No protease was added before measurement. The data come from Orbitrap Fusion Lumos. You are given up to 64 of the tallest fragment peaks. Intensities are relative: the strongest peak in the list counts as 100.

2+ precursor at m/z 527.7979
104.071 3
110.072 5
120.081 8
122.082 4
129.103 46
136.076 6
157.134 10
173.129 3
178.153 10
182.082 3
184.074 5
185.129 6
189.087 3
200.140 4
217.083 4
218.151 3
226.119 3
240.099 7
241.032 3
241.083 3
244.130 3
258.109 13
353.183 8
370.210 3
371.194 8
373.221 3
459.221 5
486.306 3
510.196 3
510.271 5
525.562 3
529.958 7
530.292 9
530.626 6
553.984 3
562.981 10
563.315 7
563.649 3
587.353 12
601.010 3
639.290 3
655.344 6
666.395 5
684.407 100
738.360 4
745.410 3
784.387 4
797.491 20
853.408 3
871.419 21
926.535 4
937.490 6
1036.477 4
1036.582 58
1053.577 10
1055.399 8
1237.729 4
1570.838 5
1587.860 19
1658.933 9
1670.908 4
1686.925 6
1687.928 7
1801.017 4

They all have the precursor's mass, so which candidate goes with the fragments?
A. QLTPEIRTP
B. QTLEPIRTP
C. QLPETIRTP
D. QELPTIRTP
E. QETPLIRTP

Select D (QELPTIRTP).

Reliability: almost certain, 99%
Fragment assignments: 684.407 y6, 797.491 y7, 258.109 b2, 587.353 y5, 371.194 b3, 353.183 b3-H2O, 240.099 b2-H2O, 666.395 y6-H2O, 926.535 y8, 486.306 y4, 241.083 b2-NH3, 373.221 y3
Likely interfering peptide: ALSEGDIHTL [z=2] - 185.129 b2, 370.210 y3, 655.344 y6, 784.387 y7, 871.419 y8